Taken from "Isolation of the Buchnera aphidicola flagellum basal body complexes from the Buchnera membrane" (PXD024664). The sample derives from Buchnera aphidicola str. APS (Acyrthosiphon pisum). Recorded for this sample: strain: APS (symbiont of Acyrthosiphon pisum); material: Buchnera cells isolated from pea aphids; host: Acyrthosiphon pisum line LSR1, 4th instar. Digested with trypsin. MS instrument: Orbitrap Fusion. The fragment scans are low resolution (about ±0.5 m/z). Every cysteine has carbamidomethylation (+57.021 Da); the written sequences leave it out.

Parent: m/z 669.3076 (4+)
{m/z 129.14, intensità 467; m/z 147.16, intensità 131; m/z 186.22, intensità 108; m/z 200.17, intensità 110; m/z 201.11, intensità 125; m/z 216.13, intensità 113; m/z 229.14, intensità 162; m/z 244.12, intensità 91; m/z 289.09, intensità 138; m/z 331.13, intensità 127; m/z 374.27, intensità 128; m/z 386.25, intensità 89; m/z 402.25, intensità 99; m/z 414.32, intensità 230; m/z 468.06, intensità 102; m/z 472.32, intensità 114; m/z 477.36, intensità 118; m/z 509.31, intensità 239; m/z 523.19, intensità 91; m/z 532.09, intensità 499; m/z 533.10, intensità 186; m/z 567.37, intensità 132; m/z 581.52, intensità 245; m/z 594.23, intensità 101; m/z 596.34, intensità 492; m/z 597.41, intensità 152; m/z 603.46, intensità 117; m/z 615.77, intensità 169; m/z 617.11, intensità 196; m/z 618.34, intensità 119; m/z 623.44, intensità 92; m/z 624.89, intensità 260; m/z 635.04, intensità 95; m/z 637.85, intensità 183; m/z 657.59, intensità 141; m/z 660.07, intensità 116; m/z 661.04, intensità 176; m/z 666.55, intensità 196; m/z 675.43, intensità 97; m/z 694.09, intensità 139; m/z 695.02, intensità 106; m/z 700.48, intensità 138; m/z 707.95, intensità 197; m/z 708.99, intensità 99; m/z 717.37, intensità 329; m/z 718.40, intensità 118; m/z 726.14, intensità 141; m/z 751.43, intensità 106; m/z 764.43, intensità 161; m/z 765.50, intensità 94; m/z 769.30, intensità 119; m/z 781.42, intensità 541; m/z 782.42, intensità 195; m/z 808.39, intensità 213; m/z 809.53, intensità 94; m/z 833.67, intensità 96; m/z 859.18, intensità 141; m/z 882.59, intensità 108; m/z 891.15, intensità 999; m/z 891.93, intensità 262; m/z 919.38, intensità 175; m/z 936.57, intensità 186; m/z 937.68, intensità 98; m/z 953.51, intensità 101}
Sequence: KTFATM(ox)DHNVSTTSQDINASGSM(ox)AK
P(correct): 98%
Modifications: oxidation on M6 and oxidation on M23 | Formula: C108H176N32O43S2 | Bonds covered: 12 of 24 | Protein: 3-isopropylmalate dehydratase large subunit (leuC, P56934) | Measured neutral mass: 2673.201 Da | Order not fixed by the main ion series: K1-N9, N18-A19, G21-A24
Fragment annotation: {"147.16": "y1+ +K", "509.31": "y5+", "596.34": "y6+ +S", "781.42": "y8+ +NA", "532.09": "b9++", "581.52": "b10++ +V", "624.89": "b11++ +S", "675.43": "b12++ +T", "726.14": "b13++ +T", "769.30": "b14++ +S", "833.67": "b15++ +Q", "891.15": "b16++ +D", "129.14": "y1-H2O+", "200.17": "y2-H2O+", "597.41": "y6+ isotope", "782.42": "y8+ isotope"}